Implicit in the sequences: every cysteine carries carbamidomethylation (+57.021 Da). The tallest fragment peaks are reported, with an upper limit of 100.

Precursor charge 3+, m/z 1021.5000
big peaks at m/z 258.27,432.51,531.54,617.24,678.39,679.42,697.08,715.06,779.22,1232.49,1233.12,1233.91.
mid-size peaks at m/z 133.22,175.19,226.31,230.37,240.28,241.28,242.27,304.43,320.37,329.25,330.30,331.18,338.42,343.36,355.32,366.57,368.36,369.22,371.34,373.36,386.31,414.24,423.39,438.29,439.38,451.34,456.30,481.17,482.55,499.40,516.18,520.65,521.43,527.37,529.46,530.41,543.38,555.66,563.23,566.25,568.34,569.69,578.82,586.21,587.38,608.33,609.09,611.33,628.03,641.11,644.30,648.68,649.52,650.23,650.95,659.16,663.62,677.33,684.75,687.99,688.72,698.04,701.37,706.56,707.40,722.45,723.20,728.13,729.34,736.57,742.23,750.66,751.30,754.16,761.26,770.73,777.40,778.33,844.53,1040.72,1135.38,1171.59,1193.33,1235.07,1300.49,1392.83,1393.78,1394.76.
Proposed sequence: LSHLDYDITLQEAGLCPQETVFVQER picked at isotope +1, 50% / LSHLDYDITLQ[+0.9840]EAGLCPQETVFVQER, 35%
Either deamidation, or the instrument picked a heavier isotope.
From protein: UBX domain-containing protein 7 (Ubxn7, Q6P5G6)
Protein positions: 441-466
Organism: Mus musculus
Measured neutral mass: 3061.478 Da (M+1 peak)
Peaks accounted for, taking the likeliest candidate: 175.19 is y1+ | 226.31 is b4++ | 304.43 is y2+ | 320.37 is b3-H2O+ | 338.42 is b3+ | 432.51 is y3+ | 451.34 is b4+ | 531.54 is y4+ | 566.25 is b5+ | 617.24 is y10++ | 678.39 is y5+ | 679.42 is y5+ isotope | 697.08 is y11++ | 715.06 is b12++ | 729.34 is b6+ | 750.66 is b13++ | 777.40 is y6+ | 779.22 is b14++ | 844.53 is b7+ | 1040.72 is b9-H2O+ | 1171.59 is b10+ | 1233.12 is y10+ | 1392.83 is y11+

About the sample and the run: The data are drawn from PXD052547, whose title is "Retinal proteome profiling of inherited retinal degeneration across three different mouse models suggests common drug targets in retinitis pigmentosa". The sample under study is from Mus musculus. The sample: material: retina; genotype: RhoP23H/WT heterozygous; health: retinitis pigmentosa model (autosomal dominant). The protein sample was treated with trypsin for digestion. The fragmentation method was HCD, and the measurements were made on Orbitrap Fusion Lumos. Fragment tolerance: 0.5 m/z.